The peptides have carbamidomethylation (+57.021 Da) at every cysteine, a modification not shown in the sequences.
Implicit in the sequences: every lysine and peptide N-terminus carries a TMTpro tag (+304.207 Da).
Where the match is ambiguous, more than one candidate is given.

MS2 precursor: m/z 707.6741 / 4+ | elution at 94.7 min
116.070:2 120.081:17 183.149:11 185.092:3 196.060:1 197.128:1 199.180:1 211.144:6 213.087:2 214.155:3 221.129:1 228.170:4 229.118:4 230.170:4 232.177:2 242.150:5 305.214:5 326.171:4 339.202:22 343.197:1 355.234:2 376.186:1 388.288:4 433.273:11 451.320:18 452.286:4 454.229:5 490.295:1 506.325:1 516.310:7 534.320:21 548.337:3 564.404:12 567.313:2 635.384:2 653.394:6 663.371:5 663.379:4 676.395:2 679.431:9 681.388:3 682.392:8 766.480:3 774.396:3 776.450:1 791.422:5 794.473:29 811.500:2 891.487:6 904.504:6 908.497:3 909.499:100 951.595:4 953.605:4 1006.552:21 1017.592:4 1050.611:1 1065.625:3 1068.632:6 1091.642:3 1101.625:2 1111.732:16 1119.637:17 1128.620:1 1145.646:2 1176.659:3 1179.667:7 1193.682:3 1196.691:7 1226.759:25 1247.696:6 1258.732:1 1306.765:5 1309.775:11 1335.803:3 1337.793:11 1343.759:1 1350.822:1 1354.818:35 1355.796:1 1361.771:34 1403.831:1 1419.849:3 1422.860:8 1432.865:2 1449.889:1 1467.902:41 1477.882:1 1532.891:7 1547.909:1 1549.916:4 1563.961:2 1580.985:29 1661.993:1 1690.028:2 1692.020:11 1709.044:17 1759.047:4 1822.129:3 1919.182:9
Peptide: QTFIDPLQLLQDKDLK
Conf.: high, 99%
PTMs: only the fixed ones; Calculated monoisotopic mass: 2826.6677 Da; Backbone bonds with an ion: 15 of 15; Neutral mass: 2826.667 Da; Residues the ladder does not order: none
Peaks accounted for:
  120.081 Imm-F
  183.149 int PL-CO
  185.092 int DP-CO
  211.144 int PL
  213.087 int DP
  214.155 int LQ-CO
  229.118 int ID
  242.150 int LQ
  305.214 tag ion
  326.171 int IDP
  339.202 int PLQ
  355.234 int LQL
  376.186 int FID
  433.273 b1
  451.320 y1
  452.286 int PLQL
  454.229 int DPLQ
  506.325 a2
  516.310 b2-H2O
  534.320 b2
  548.337 int DK
  564.404 y2
  653.394 a3
  663.379 b3-H2O
  676.395 int QDK
  679.431 y3
  681.388 b3
  766.480 a4
  776.450 int DKDL
  791.422 int QDKD
  794.473 b4
  891.487 b5-H2O
  909.499 b5
  1006.552 b6
  1091.642 a7
  1101.625 b7-H2O
  1111.732 y4
  1119.637 b7
  1226.759 y5
  1247.696 b8
  1337.793 y6-NH3
  1343.759 b9-NH3
  1354.818 y6
  1449.889 y7-H2O
  1467.902 y7
  1563.961 y8-NH3
  1580.985 y8
  1692.020 y9-NH3
  1709.044 y9
  1822.129 y10
  1919.182 y11

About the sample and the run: Species sampled: Rattus norvegicus. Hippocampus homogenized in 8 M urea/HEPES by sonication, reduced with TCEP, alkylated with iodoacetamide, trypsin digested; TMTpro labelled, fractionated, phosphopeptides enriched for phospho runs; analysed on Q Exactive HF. Recorded for this sample: material: hippocampus; time: aged (70 weeks old at start); tmt mix: ethanol gavage and water gavage rats; fraction: 14. Peptides were generated by digestion with trypsin. What were the spectra measured on? Q Exactive HF.